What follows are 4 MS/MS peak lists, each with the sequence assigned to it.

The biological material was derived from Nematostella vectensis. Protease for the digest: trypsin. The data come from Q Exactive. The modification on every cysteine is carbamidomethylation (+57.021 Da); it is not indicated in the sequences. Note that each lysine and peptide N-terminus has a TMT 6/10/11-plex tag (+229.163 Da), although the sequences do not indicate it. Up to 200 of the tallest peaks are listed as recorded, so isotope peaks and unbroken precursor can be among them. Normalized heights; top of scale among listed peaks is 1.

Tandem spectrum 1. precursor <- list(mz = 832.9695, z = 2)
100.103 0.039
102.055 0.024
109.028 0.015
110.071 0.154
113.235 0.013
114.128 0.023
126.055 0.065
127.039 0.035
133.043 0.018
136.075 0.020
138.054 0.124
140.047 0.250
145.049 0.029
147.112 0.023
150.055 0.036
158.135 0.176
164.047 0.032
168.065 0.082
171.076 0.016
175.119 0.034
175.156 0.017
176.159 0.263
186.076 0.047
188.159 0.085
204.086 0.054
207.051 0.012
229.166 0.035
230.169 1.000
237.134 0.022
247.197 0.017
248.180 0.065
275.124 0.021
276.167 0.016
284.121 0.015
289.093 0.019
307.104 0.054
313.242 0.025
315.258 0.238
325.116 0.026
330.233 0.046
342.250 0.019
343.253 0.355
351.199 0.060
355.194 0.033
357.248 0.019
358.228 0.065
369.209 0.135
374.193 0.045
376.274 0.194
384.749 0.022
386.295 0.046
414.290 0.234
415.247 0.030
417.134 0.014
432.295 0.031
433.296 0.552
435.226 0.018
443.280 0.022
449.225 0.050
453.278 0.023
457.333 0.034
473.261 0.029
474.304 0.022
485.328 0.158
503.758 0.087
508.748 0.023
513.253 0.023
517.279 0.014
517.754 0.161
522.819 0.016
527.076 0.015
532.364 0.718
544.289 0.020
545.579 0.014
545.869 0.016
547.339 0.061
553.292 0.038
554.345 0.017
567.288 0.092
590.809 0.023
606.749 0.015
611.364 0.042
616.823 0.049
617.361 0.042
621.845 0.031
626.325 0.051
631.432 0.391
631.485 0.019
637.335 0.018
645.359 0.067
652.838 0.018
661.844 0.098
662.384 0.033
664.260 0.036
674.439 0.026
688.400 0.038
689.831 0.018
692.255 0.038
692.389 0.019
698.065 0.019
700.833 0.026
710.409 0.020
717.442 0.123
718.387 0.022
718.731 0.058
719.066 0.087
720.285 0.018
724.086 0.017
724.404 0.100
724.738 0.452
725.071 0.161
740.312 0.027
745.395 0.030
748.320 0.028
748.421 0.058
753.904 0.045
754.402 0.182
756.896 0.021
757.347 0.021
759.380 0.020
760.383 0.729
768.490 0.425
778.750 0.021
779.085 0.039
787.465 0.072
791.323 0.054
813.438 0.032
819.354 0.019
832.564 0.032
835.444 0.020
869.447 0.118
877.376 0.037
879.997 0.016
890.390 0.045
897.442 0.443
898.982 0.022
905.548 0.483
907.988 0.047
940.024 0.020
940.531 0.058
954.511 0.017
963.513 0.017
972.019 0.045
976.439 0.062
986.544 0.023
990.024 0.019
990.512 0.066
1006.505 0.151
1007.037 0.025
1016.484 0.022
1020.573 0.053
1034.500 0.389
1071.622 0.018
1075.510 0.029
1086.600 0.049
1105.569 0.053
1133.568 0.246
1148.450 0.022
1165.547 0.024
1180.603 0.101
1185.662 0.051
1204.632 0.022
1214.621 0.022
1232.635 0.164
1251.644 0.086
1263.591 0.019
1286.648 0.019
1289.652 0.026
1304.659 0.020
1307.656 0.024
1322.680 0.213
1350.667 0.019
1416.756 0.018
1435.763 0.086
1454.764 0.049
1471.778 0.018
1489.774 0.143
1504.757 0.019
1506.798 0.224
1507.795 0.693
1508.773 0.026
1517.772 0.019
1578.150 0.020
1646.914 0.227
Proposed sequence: IAACDHHVVGK - 99%
Source protein: Peptidase C1A papain C-terminal domain-containing protein (NEMVEDRAFT_v1g191860, A7SNX0); Organism: Nematostella vectensis
Labelled peaks:
mz,ion
230.169,intact tag
760.383,b5
532.364,y3
433.296,y2
905.548,y6
897.442,b6
768.490,y5
631.432,y4
1034.500,b7
343.253,b1
1133.568,b8
315.258,a1
414.290,b2
1322.680,y10
376.274,y1
1232.635,b9
517.754,b7^2
485.328,b3
110.071,imm H
1006.505,a7
869.447,a6
1180.603,y8
661.844,y10^2
567.288,b8^2
1251.644,y9
645.359,b4
1020.573,y7
1105.569,a8
626.325,y9^2
449.225,b6^2
616.823,b9^2
386.295,a2
374.193,internal HHV
617.361,a4
457.333,a3
473.261,internal HHVV
1289.652,b10
590.809,y8^2
508.748,b7-H2O^2
453.278,y6^2
237.134,internal HV
1214.621,b9-H2O
384.749,y5^2
1016.484,b7-H2O
275.124,internal HH
1304.659,y10-H2O
133.043,imm C(cam)
652.838,y10-H2O^2

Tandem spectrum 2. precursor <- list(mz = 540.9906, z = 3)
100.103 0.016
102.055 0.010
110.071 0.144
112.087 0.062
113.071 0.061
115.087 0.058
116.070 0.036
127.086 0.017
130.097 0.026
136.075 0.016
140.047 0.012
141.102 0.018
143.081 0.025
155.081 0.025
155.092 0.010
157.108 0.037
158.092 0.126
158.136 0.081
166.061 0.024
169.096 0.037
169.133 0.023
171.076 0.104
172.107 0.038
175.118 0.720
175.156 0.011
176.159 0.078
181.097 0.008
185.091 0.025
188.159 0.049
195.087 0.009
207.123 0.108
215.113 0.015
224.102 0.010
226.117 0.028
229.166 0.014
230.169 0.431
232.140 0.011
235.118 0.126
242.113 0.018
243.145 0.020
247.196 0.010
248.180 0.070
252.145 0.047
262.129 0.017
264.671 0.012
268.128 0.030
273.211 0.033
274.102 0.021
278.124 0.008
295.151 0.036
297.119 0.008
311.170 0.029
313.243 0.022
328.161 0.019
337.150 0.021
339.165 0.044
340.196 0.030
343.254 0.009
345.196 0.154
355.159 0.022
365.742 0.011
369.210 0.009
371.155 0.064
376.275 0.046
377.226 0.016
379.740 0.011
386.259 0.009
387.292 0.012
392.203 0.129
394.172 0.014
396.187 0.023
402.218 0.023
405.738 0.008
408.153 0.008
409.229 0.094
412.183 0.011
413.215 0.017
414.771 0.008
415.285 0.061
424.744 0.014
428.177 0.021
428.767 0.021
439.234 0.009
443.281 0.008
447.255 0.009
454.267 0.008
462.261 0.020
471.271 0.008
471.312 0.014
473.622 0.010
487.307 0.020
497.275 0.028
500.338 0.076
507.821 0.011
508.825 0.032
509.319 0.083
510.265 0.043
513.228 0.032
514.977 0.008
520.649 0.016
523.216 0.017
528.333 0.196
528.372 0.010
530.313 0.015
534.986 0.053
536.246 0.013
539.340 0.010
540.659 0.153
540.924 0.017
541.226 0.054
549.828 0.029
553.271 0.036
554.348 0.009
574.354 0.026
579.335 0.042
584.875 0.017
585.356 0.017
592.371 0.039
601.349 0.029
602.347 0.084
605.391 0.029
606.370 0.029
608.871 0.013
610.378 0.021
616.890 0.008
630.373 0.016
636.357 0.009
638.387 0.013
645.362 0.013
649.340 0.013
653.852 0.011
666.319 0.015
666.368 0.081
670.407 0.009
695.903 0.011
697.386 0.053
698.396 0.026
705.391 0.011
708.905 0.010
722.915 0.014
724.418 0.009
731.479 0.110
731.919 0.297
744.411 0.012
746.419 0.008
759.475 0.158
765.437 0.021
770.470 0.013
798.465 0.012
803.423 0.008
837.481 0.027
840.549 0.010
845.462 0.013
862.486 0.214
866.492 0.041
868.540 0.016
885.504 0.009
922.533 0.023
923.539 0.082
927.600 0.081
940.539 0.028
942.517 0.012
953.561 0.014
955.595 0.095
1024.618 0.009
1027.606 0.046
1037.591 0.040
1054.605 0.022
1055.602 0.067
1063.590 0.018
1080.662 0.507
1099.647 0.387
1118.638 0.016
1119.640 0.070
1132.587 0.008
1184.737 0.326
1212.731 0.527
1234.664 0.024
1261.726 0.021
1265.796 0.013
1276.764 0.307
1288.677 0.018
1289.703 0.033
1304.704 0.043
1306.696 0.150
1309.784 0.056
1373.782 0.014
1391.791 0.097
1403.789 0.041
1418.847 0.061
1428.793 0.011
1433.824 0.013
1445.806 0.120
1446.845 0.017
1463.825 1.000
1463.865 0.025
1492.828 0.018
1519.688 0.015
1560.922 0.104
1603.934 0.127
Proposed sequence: DGKPVSGLPHR - 99%
Source protein: Ig-like domain-containing protein (NEMVEDRAFT_v1g81070, A7RGM2); Organism: Nematostella vectensis
Labelled peaks:
mz,ion
175.118,y1
1212.731,b8
230.169,intact tag
1099.647,b7
1184.737,a8
1276.764,y10
862.486,y8
759.475,b3
345.196,b1
110.071,imm H
392.203,y3-NH3
158.092,y1-NH3
731.479,a3
955.595,b5
409.229,y3
666.368,y6
927.600,a5
112.087,imm R-NH3
1418.847,a10
1309.784,b9
534.986,p-H2O^3
579.335,y5
157.108,y1-H2O
295.151,y2-NH3
402.218,b2
765.437,y7
610.378,y9^2
428.767,b4^2
1446.845,b10
630.373,y10-NH3^2
649.340,y6-NH3
845.462,y8-NH3
1024.618,b6-H2O
454.267,internal PVSGL

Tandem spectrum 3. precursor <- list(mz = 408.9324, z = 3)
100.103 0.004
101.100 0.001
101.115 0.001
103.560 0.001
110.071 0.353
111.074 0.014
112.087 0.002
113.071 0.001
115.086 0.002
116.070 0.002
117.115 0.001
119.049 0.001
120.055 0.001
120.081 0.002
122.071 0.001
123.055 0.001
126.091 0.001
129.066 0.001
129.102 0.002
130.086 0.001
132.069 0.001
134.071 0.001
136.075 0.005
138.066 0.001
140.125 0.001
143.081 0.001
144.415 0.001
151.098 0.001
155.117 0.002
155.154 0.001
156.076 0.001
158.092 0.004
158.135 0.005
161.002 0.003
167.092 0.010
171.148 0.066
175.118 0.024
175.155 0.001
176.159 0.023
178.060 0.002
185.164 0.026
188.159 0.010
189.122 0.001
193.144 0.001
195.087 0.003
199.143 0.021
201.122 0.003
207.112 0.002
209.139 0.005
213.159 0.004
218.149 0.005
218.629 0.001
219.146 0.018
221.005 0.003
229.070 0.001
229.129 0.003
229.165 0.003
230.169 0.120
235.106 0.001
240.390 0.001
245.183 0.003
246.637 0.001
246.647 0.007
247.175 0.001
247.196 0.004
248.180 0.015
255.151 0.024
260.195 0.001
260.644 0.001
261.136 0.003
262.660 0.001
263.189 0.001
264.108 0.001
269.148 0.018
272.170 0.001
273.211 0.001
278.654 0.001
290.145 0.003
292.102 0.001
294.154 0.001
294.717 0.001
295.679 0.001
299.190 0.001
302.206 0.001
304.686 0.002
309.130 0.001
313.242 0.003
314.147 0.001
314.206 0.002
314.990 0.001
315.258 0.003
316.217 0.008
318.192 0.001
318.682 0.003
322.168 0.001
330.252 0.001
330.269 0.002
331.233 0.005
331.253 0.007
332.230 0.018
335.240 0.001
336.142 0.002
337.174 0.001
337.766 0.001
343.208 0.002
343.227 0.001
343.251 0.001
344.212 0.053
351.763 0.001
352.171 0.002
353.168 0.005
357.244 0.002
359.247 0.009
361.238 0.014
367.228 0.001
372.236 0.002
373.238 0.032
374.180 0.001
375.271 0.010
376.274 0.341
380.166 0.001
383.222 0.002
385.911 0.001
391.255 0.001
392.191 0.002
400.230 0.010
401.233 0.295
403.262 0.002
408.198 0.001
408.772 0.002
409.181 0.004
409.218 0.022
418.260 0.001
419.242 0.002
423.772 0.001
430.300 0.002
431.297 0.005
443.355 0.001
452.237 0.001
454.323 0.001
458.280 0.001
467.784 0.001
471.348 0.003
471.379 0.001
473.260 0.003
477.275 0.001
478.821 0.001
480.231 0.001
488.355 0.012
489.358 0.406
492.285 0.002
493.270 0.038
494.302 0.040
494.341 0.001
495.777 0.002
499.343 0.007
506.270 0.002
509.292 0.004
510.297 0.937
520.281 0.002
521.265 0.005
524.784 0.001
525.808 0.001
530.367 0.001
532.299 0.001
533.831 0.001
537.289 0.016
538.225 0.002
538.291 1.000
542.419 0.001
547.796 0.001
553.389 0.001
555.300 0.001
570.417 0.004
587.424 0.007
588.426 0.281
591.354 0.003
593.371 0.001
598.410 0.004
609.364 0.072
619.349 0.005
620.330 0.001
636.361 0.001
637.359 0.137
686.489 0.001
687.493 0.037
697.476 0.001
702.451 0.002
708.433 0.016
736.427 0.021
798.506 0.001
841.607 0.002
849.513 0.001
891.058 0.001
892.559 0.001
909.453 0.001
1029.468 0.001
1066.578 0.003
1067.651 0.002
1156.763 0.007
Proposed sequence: NGHVVIK - 99%
Source protein: Eukaryotic translation initiation factor 5A (NEMVEDRAFT_v1g176002, A7T0N1); Organism: Nematostella vectensis
Labelled peaks:
mz,ion
538.291,b3
510.297,a3
489.358,y2
110.071,imm H
376.274,y1
401.233,b2
588.426,y3
637.359,b4
230.169,intact tag
609.364,a4
171.148,internal VV-CO
344.212,b1
687.493,y4
373.238,a2
185.164,internal VI-CO
736.427,b5
199.143,internal VV
708.433,a5
111.074,imm H+i
167.092,internal GH-CO
359.247,y1-NH3
316.217,a1
521.265,b3-NH3
619.349,b4-H2O
213.159,internal VI
570.417,y3-H2O
245.183,y2^2
195.087,internal GH
261.136,b3-NH3^2
471.348,y2-H2O
383.222,b2-H2O
520.281,b3-H2O
260.644,b3-H2O^2
294.154,internal GHV
620.330,b4-NH3
849.513,b6
294.717,y3^2

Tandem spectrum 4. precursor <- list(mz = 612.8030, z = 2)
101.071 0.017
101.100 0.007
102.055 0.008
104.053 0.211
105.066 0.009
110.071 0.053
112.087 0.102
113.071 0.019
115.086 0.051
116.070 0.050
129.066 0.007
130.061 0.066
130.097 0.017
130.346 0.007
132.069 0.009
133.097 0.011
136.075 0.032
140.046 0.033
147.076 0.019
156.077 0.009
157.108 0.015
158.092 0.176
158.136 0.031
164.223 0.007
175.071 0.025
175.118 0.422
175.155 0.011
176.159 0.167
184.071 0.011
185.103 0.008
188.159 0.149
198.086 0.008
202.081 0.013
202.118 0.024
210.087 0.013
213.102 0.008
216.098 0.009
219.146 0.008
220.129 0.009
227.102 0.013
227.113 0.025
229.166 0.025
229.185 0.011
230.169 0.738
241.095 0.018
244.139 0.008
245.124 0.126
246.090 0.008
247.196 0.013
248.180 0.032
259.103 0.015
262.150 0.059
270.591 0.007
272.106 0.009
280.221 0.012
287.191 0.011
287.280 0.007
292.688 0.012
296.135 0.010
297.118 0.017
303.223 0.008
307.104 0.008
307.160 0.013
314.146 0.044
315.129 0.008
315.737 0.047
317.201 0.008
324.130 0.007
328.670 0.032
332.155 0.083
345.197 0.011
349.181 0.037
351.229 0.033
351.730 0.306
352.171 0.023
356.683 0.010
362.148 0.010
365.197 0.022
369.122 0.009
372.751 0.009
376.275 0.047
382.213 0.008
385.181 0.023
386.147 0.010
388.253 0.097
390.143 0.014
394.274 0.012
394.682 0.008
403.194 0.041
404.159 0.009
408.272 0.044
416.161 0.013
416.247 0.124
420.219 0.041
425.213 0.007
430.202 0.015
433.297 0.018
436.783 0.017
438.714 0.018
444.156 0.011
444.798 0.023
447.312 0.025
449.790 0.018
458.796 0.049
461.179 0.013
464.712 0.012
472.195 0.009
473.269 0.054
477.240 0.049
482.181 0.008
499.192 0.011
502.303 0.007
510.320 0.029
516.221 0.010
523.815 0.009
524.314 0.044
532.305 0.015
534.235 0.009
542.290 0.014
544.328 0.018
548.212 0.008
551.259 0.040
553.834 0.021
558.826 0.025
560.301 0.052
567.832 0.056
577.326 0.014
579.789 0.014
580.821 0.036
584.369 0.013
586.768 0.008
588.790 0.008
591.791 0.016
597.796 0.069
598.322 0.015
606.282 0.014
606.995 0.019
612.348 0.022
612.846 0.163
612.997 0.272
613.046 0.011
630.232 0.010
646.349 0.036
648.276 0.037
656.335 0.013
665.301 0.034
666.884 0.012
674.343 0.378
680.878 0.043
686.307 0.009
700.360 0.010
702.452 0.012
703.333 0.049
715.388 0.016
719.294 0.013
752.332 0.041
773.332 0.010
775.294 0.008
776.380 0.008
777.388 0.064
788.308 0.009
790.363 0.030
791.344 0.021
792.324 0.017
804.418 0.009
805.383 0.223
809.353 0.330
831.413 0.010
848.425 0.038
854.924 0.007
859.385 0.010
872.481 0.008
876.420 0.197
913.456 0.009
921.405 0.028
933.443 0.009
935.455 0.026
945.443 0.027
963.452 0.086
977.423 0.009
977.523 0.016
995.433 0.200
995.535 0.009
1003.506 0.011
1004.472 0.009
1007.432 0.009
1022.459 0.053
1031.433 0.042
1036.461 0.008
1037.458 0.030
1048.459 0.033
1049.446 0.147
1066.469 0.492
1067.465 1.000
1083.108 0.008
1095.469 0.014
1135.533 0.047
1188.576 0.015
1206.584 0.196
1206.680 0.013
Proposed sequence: WGSNMASSR - 99%
Source protein: Uncharacterized protein (NEMVEDRAFT_v1g243534, A7S8C3); Organism: Nematostella vectensis
Labelled peaks:
mz,ion
230.169,intact tag
175.118,y1
674.343,b4
809.353,y8
805.383,b5
104.053,imm M
876.420,b6
158.092,y1-NH3
245.124,y2-NH3
416.247,b1
112.087,imm R-NH3
388.253,a1
963.452,b7
332.155,y3-NH3
777.388,a5
262.150,y2
473.269,b2
560.301,b3
403.194,y4-NH3
752.332,y7
420.219,y4
551.259,y5
848.425,a6
349.181,y3
648.276,y6-NH3
646.349,a4
665.301,y6
945.443,b7-H2O
935.455,a7
791.344,y8-H2O
792.324,y8-NH3
157.108,y1-H2O
532.305,a3
259.103,internal GSN
542.290,b3-H2O
390.143,internal GSNM
656.335,b4-H2O
859.385,b6-NH3
404.159,internal SNMA
534.235,y5-NH3
244.139,y2-H2O